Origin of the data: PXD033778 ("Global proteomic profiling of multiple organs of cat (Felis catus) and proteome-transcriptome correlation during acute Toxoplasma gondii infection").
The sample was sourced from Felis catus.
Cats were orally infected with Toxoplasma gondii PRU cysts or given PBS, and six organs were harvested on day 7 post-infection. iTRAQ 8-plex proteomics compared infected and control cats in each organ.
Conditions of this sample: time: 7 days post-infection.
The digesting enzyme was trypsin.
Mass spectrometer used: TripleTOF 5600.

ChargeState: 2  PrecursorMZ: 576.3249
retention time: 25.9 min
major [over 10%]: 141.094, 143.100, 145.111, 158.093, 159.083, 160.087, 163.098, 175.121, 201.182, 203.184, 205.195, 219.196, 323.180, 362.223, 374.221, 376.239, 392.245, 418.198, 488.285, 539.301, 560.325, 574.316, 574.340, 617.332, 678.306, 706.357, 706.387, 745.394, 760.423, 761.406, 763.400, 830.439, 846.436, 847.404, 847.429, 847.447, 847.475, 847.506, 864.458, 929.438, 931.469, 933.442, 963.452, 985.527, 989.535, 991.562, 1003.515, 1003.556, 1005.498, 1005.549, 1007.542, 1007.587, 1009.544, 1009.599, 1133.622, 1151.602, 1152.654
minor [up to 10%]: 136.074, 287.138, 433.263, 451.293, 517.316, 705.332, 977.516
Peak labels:
| m/z | ion |
|---|---|
| 175.121 | y1 +R |
| 517.316 | y5 |
| 574.340 | y6 +G |
| 760.423 | y7 +W |
| 392.245 | b1 +[iTRAQ8plex]-S |
| 706.387 | b4 +WGA |
| 763.400 | b5 +G |
| 864.458 | b6 +T |
| 158.093 | y1-NH3 |
| 560.325 | b2-H2O |
| 617.332 | b3-H2O |
| 745.394 | b5-H2O |
| 846.436 | b6-H2O |
Sequence: [iTRAQ8plex]-SWGAGTLR (0.99)
Mods: an iTRAQ 8-plex tag on the N-terminus | Calculated monoisotopic mass: 1150.6402 Da | Precursor mass error: -4.3 ppm | Explained intensity: 19% | Source protein: phosphatidylinositol-4,5-bisphosphate 3-kinase (PIK3CD, A0ABI8A4J2) | Measured neutral mass: 1150.635 Da | Order taken from the database: none